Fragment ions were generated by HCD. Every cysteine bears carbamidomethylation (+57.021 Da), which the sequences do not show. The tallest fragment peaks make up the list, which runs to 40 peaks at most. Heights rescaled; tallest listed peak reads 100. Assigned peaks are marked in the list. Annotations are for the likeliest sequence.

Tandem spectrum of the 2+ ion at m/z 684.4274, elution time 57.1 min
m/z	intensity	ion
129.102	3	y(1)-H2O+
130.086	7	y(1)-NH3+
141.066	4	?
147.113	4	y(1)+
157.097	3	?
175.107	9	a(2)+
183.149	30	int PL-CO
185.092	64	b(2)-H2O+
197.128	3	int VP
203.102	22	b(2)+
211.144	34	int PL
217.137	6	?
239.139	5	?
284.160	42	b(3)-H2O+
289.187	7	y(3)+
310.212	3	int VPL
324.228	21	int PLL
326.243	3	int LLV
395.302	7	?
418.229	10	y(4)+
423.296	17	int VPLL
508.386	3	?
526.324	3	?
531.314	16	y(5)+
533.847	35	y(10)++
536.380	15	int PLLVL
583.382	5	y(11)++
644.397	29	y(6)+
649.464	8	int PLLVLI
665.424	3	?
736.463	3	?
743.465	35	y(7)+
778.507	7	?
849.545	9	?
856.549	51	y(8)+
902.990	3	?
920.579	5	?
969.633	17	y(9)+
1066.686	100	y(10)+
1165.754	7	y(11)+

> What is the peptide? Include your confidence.
1. TTVPLLVLIEAAK	99%